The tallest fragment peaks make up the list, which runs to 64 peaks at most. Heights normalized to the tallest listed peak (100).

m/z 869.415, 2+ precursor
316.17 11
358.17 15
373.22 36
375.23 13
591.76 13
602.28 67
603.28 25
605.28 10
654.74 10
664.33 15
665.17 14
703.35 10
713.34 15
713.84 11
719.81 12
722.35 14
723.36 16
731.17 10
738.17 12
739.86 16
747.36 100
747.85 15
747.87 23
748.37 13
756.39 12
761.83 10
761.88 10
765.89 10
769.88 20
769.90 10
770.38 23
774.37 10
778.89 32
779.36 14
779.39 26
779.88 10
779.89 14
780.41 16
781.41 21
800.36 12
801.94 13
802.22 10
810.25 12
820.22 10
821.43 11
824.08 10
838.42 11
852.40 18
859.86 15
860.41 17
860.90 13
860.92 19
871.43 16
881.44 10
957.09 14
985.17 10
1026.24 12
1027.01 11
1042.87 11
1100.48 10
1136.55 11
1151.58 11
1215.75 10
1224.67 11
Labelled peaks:
723.36: y7
881.44: y9 +TG
1136.55: y12 +PTG
747.36: y16^2
373.22: b3 +MIQ
602.28: b6 +GGD
800.36: b8 +PT
778.89: b17^2
860.41: prec-18^2
603.28: b6 iso1
Best match: MIQGGDPTGTGRGGASIY
Chance of being right: 99%
Monoisotopic mass: 1736.8152 Da
Bonds covered: 7 of 17
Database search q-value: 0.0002
Source protein: Peptidyl-prolyl cis-trans isomerase-like 1 (PPIL1, Q9Y3C6)
Position in protein: 61-78
Taxon: Homo sapiens
Observed mass: 1736.815 Da
Order taken from the database: M1-I2, G4-D6, P7-T8, T10-G11, R12-I17

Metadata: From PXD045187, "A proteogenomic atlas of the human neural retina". In terms of species, the sample is from Homo sapiens. Retina homogenised, reduced/alkylated, in-solution digestion with trypsin, chymotrypsin or LysC+AspN; Evosep One C18 (30 samples/day), timsTOF Pro 2, positive mode dda-PASEF. Sample conditions: material: neural retina; clinical group: healthy (no visual impairment). The peptides come from proteins digested with chymotrypsin. MS instrument: timsTOF Pro 2. Fragments were measured at unit resolution, so match them within 0.5 m/z.